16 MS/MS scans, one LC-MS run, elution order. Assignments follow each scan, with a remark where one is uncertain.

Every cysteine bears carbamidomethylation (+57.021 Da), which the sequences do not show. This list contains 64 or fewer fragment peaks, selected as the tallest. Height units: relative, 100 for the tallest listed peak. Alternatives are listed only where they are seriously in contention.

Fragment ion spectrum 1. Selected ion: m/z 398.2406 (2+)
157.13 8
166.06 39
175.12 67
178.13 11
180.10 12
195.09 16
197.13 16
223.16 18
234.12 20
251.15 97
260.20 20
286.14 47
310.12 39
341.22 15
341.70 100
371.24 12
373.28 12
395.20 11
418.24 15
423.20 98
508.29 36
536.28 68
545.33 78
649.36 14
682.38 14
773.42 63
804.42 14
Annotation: internal-HG (195.09), a2 (223.16), b2 (251.15), y2 (260.20), internal-GDL (286.14), internal-HGD (310.12), y6²⁺ (341.70), y3 (373.28), a4 (395.20), b4 (423.20), a5 (508.29), b5 (536.28), y5 (545.33)
Proposed peptide: LHGDLIK
Chance of being right: 0.99
Monoisotopic mass: 794.4650 Da

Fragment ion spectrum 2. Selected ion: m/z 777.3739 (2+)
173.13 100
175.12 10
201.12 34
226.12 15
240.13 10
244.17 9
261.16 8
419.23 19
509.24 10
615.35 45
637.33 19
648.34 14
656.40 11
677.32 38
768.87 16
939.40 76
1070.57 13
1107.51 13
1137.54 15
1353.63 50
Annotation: a2 (173.13), b2 (201.12), y2 (261.16), y4 (419.23), y6 (615.35), y14²⁺ (677.32), precursor-NH3²⁺ (768.87), b10 (939.40), y12 (1137.54), y14 (1353.63)
Proposed peptide: TVSEGGTVADPVGTNK and a sodium ion in place of a proton (+21.982 Da), position not fixed by the fragments
Chance of being right: 0.40
Other possibilities: none of these [0.60]

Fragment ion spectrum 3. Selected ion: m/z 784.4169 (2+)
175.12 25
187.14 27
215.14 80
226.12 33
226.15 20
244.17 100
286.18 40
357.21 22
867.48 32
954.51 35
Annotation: a2 (187.14), b2 (215.14), y2-H2O (226.15), y2 (244.17), b3 (286.18), b4 (357.21), y9 (867.48), y10 (954.51)
Proposed peptide: TLAAANASGPNAANVPK picked at isotope +1
Chance of being right: 0.90
Monoisotopic mass: 1565.8162 Da

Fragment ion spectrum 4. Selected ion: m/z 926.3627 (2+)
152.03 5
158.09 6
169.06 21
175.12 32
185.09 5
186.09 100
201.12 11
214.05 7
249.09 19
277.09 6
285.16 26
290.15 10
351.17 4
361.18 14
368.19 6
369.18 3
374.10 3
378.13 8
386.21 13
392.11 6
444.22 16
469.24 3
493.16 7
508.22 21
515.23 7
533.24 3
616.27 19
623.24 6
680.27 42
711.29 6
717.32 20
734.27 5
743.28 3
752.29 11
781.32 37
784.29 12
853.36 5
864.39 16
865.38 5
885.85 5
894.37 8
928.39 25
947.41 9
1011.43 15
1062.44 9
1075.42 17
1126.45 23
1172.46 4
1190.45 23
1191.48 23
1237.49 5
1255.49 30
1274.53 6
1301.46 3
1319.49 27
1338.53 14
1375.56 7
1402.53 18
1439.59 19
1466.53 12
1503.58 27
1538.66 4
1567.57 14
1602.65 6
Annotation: a2 (158.09), b2-NH3 (169.06), y1 (175.12), b2 (186.09), internal-VT (201.12), b3 (285.16), y2 (290.15), y3 (361.18), b4-H2O (368.19), b4-NH3 (369.18), b4 (386.21), y4-CH4SO (444.22), y4 (508.22), y6-CH4SO (616.27), y5 (623.24), y6 (680.27), y7-CH4SO (717.32), y13-CH4SO²⁺ (752.29), y7 (781.32), y13²⁺ (784.29), y8-CH4SO (864.39), precursor-CH4SO²⁺ (894.37), y8 (928.39), b10 (1172.46), y12-CH4SO (1402.53), y12 (1466.53), y13-CH4SO (1503.58), y13 (1567.57), y14-CH4SO (1602.65)
Proposed peptide: GQVTMEDM[Dioxidation]FTGDM[Oxidation]ADR
Chance of being right: 0.70
Other possibilities: GQVTM[Dioxidation]EDMFTGDM[Oxidation]ADR [0.20]
Same sequence; the site is what is uncertain.

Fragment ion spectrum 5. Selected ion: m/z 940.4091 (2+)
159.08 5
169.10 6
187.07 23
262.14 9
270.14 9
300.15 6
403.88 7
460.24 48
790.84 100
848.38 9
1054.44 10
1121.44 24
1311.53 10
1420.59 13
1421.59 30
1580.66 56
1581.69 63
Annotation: a2 (159.08), internal-PA (169.10), b2 (187.07), y2 (262.14), internal-PAT (270.14), b3 (300.15), y4 (460.24), y16²⁺ (790.84), y10 (1054.44), y13 (1311.53), b15 (1420.59), y16 (1580.66)
Proposed peptide: DAIPATAADGEGEAEPTDK with a sodium ion in place of a proton (+21.982 Da); the site is not settled
Chance of being right: 0.40
Other possibilities: none of these [0.60]

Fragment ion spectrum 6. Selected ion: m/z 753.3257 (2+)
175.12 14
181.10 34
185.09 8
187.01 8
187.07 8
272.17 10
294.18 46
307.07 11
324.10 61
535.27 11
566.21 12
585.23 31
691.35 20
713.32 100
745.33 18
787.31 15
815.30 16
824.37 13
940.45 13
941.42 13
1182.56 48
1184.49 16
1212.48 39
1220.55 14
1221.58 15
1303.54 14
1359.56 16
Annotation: y2 (294.18), b2 (324.10), b4 (566.21), y6 (713.32), y8 (940.45), y10 (1182.56), a10 (1184.49), b10 (1212.48), b11 (1359.56)
Proposed peptide: YCNQQVPGNEFK + a sodium ion in place of a proton (+21.982 Da) (site open)
Chance of being right: 0.40
Other possibilities: none of these [0.60]

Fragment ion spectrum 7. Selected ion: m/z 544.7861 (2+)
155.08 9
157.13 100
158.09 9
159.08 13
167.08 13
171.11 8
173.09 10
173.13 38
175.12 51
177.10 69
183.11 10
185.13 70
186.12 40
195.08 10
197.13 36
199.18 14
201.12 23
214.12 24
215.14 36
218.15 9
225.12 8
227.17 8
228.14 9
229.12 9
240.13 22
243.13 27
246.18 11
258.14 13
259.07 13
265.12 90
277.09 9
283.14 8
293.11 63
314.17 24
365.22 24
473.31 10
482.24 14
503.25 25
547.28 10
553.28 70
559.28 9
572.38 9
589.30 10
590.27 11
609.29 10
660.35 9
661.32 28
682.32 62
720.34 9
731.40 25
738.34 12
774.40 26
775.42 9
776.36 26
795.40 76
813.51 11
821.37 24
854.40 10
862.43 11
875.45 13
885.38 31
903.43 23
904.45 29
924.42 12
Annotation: a2 (157.13), b2 (185.13), y2 (246.18), b3 (314.17), y6 (661.32), y7 (774.40), y8 (903.43), b9-NH3 (924.42)
Proposed peptide: ALEIDGENVK picked at isotope +1
Chance of being right: 0.55
Other possibilities: none of these [0.45]

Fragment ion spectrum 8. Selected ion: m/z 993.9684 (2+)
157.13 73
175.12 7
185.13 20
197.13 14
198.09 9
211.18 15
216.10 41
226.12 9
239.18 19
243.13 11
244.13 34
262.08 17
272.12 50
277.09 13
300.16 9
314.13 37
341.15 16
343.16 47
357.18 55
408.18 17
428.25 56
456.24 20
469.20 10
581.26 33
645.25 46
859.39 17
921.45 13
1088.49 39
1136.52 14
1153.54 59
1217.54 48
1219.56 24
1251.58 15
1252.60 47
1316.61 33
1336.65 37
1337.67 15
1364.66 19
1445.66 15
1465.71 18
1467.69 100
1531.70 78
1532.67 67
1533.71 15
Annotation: a2 (157.13), b2 (185.13), internal-GVS-H2O (226.12), y2-H2O (243.13), internal-GVS (244.13), internal-DGV (272.12), b3 (300.16), b4 (357.18), y3 (408.18), a5 (428.25), b5 (456.24), b9 (921.45), y10 (1217.54), b12 (1251.58), y11-CH4SO (1252.60), y11 (1316.61), b13 (1364.66), b14 (1465.71), y13-CH4SO (1467.69), y13 (1531.70)
Proposed peptide: AIDGVSQVETQTITNM[Oxidation]EI + a sodium ion in place of a proton (+21.982 Da) (site open)
Chance of being right: 0.90

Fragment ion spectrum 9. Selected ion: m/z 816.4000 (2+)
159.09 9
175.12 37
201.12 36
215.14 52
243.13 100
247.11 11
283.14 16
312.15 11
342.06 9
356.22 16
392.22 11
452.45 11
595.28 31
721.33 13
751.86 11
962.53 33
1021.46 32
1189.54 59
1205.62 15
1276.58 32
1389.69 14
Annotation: Imm-W (159.09), internal-LS (201.12), a2 (215.14), b2 (243.13), internal-PAN (283.14), b3 (356.22), y4 (392.22), y11²⁺ (595.28), y7 (721.33), y9 (1021.46), y11 (1189.54), y12 (1276.58)
Proposed peptide: IELSPANWEAETSGK
Chance of being right: 0.90
Monoisotopic mass: 1630.7839 Da

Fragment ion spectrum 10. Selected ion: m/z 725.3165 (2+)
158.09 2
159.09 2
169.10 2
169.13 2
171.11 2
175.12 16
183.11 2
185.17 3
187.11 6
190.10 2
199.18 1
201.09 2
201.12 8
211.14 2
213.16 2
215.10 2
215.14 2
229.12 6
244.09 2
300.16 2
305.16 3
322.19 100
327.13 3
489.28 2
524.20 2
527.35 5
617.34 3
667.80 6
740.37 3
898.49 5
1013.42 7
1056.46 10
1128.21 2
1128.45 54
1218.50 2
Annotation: y1-NH3 (158.09), y1 (175.12), internal-VT-H2O (183.11), a2 (187.11), internal-VT (201.12), b2 (215.10), y2-NH3 (305.16), y2 (322.19), b5 (524.20), y12²⁺ (667.80), y6 (740.37), b10 (1013.42), b11 (1128.45), y11-NH3 (1218.50)
Proposed peptide: DVTGEGEFVGDFR + a sodium ion in place of a proton (+21.982 Da) (site open)
Chance of being right: 0.90

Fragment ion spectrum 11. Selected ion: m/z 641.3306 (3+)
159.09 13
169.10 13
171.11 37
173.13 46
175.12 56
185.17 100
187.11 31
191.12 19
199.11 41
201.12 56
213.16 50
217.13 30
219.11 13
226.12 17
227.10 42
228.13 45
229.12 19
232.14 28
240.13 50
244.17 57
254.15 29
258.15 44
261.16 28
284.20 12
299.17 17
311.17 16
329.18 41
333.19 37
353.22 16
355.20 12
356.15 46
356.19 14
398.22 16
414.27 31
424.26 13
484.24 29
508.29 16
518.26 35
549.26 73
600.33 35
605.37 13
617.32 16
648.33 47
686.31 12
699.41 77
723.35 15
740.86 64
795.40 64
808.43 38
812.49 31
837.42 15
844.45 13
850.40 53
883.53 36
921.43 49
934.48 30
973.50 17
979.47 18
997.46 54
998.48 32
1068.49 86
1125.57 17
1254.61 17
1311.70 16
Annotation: Imm-W (159.09), y1 (175.12), internal-SIG-H2O (240.13), a3 (244.17), b3-H2O (254.15), internal-SIG (258.15), internal-IGL (284.20), b4-H2O (311.17), b4 (329.18), y3 (333.19), internal-PEE (356.15), b5-H2O (424.26), internal-PEEK (484.24), y5 (549.26), y6 (648.33), internal-PEEKW[Oxidation] (686.31), y12²⁺ (740.86), y7 (795.40), y8-H2O (979.47), y9 (1125.57), y10 (1254.61)
Proposed peptide: ASIGLPEEKW[Oxidation]FVSEGTR
Chance of being right: 0.75
Other possibilities: none of these [0.25]

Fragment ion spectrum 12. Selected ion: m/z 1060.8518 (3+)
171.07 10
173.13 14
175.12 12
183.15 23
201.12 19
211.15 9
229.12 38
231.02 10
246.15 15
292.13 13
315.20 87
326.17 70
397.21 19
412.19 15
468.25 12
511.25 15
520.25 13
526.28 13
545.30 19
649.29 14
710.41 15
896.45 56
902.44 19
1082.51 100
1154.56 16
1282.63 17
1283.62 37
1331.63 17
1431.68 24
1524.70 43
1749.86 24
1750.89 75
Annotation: internal-PI-CO (183.15), y2-NH3 (201.12), internal-PI (211.15), internal-EV (229.12), b3 (292.13), y3 (315.20), internal-PID (326.17), internal-PIDA (397.21), internal-PEGGA (412.19), internal-PIDAA (468.25), internal-PEGGAV (511.25), b5 (520.25), y5 (545.30), b6 (649.29), y8 (896.45), b9-H2O (902.44), y10 (1082.51), y12 (1282.63), y12 iso1 (1283.62), b14 (1331.63), y17 (1749.86)
Proposed peptide: AGYEVEIASPEGGAVPIDAASLGEGFFTEPAK picked at isotope +1
Chance of being right: 0.90
Monoisotopic mass: 3178.5346 Da

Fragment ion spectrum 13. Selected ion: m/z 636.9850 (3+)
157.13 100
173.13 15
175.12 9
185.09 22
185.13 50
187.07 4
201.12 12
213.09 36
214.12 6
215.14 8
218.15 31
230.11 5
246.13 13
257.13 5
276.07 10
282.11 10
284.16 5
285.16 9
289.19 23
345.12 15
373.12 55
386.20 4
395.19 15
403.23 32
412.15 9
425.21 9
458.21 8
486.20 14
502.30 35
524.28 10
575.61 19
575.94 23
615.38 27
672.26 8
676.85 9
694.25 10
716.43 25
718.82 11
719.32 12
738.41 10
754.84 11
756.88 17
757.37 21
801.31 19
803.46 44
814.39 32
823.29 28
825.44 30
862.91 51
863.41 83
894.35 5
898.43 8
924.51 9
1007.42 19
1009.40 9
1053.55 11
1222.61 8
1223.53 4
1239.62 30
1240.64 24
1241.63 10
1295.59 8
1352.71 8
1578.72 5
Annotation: a2 (157.13), internal-PD-CO (185.09), b2 (185.13), internal-GE (187.07), y2-NH3 (201.12), internal-PD (213.09), internal-VN (214.12), internal-TL (215.14), y2 (218.15), internal-NAA (257.13), internal-DC (276.07), internal-VNA (285.16), y3 (289.19), internal-PDC (373.12), y4-NH3 (386.20), y4 (403.23), internal-PDCI (486.20), y5 (502.30), y16³⁺ (575.61), y16³⁺ iso1 (575.94), y6 (615.38), internal-PDCIGE (672.26), y13²⁺ (676.85), y7 (716.43), y14²⁺ (756.88), y14²⁺ iso1 (757.37), y8 (803.46), y15²⁺ (814.39), y16²⁺ (862.91), y16²⁺ iso1 (863.41), y17²⁺ (898.43), b9 (1007.42), y10 (1053.55), y12 (1239.62), y13 (1352.71)
Proposed peptide: LAPDCIGEEVSTLVNAAK plus a sodium ion in place of a proton (+21.982 Da), site not determined
Chance of being right: 0.90

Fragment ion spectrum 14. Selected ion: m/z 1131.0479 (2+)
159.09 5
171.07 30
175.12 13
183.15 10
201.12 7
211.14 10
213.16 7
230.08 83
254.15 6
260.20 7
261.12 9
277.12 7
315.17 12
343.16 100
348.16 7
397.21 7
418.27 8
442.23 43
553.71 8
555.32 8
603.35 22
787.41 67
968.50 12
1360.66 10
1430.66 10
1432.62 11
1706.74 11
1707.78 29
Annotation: Imm-W (159.09), internal-LV (213.16), b2 (230.08), y2 (260.20), internal-FE (277.12), a3 (315.17), b3 (343.16), internal-FEA (348.16), y4 (418.27), b4 (442.23), b5 (555.32), y7 (603.35), y8-H2O (787.41), y13 (1430.66)
Proposed peptide: DNLVIFEAFEDYW[Oxidation]GGASAIK
Chance of being right: 0.40
Other possibilities: none of these [0.60]

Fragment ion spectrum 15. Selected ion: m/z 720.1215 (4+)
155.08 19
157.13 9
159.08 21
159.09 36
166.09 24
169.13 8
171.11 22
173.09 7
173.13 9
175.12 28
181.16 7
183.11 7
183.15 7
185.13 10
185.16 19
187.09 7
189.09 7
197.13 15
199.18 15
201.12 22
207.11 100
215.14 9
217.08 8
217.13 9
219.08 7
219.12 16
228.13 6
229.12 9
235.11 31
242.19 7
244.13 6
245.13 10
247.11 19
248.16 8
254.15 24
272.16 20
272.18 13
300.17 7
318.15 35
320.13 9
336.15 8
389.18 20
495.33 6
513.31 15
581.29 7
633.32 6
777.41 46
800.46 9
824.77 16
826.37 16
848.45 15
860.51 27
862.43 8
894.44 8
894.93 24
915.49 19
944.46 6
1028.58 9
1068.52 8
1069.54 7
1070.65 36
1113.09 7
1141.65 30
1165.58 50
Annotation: y1 (175.12), a2 (207.11), b2 (235.11), b3-H2O (318.15), b3 (336.15), b4-H2O (389.18), y4 (581.29), y6 (777.41), y7 (848.45), y9 (1068.52), y10 (1165.58)
Proposed peptide: SFTAMVAVQEHP[Oxidation]GVLKPGYAPVVFCR picked at isotope +1
Chance of being right: 0.55
Other possibilities: SFTAM[Oxidation]VAVQEHPGVLKPGYAPVVFCR picked at isotope +1 [0.30]; none of these [0.15]
Same sequence; the site is what is uncertain.

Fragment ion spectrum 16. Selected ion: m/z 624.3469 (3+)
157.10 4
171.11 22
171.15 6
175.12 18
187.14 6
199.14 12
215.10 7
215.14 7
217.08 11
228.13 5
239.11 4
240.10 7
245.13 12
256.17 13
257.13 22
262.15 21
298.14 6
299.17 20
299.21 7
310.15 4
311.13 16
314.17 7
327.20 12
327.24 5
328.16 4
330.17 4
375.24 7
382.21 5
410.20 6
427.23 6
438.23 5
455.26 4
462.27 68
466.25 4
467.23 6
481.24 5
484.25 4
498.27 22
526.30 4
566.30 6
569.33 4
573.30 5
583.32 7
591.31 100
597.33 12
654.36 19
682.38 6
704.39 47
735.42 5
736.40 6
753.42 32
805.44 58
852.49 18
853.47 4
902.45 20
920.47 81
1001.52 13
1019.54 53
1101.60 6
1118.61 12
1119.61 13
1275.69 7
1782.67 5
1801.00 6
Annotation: internal-VG (157.10), b2 (171.11), internal-VV-CO (171.15), y1 (175.12), internal-TL-CO (187.14), internal-VV (199.14), internal-VD (215.10), internal-TL (215.14), internal-DT (217.08), internal-AVG (228.13), y2-NH3 (245.13), internal-VGV (256.17), internal-QQ (257.13), y2 (262.15), b3 (299.17), internal-VVD (314.17), internal-AVGV (327.20), internal-QQA (328.16), internal-DTL (330.17), y3 (375.24), b4-NH3 (410.20), b4 (427.23), y4 (462.27), b5-NH3 (481.24), b5 (498.27), y5-H2O (573.30), y5 (591.31), b6 (597.33), b7 (654.36), y6 (704.39), b8-H2O (735.42), b8-NH3 (736.40), b8 (753.42), y7 (805.44), b9 (852.49), y8-H2O (902.45), y8 (920.47), y9-H2O (1001.52), y9 (1019.54), y10 (1118.61), y10 iso1 (1119.61)
Proposed peptide: GIQQAVGVVVDTLESISR
Chance of being right: 0.99
Monoisotopic mass: 1870.0160 Da

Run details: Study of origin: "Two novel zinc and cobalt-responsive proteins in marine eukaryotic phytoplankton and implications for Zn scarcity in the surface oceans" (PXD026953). Digestion protease: trypsin. The experiment used Q Exactive as its mass spectrometer.